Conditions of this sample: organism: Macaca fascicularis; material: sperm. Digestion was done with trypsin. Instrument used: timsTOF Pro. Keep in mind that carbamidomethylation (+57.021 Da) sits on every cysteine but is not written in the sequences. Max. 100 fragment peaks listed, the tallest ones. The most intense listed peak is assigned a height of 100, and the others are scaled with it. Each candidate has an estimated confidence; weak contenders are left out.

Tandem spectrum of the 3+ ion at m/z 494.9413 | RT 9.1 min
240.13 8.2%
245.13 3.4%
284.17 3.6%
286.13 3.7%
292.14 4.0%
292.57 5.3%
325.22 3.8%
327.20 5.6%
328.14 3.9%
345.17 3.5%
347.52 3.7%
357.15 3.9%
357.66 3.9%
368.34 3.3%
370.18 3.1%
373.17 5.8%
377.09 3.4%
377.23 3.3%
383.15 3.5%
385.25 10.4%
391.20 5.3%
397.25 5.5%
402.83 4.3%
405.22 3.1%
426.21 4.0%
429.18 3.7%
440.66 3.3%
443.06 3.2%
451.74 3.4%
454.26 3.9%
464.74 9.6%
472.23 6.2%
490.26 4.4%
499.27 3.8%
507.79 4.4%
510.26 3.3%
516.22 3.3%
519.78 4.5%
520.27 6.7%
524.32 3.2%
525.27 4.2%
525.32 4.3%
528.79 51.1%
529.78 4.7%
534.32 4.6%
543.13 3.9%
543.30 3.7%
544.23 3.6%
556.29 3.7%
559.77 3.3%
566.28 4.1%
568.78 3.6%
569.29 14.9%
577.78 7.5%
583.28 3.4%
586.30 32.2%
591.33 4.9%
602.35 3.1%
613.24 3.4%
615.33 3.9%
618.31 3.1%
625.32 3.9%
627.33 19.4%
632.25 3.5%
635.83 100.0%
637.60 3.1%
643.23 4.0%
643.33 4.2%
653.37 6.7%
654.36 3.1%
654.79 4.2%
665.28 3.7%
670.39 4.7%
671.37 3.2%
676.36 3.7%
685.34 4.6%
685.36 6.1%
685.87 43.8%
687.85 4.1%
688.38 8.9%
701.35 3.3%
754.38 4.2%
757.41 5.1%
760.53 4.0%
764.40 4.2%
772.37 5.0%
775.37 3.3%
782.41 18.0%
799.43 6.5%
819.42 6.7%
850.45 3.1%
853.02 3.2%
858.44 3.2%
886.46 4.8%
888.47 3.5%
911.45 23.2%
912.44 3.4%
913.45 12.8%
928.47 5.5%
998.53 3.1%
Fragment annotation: y(3) (385.25), y(5) (670.39), y(6) (799.43), y(7) (928.47), y(7) 2+ (464.74), y(8) 2+ (528.79), y(9) 2+ (586.30), y(9) 3+ (391.20), y(10) 2+ (635.83), y(11) 2+ (685.36), y(4)-NH3 (524.32), y(5)-NH3 (653.37), y(6)-NH3 (782.41), y(7)-NH3 (911.45), y(8)-H2O 2+ (519.78), y(8)-NH3 2+ (520.27), y(9)-NH3 2+ (577.78), y(10)-NH3 2+ (627.33), y(11)-H2O 2+ (676.36), internal DKE (373.17), internal VDKE (472.23), internal KEEE (516.22), internal EEER (544.23)
ID: LVVDKEEERPLR
Certainty: 0.99
PTMs: none; Calculated monoisotopic mass: 1481.8202 Da; Precursor error: -12.2 ppm; Bond coverage: 8 of 11; Order taken from the database: E8-R9, P10-R12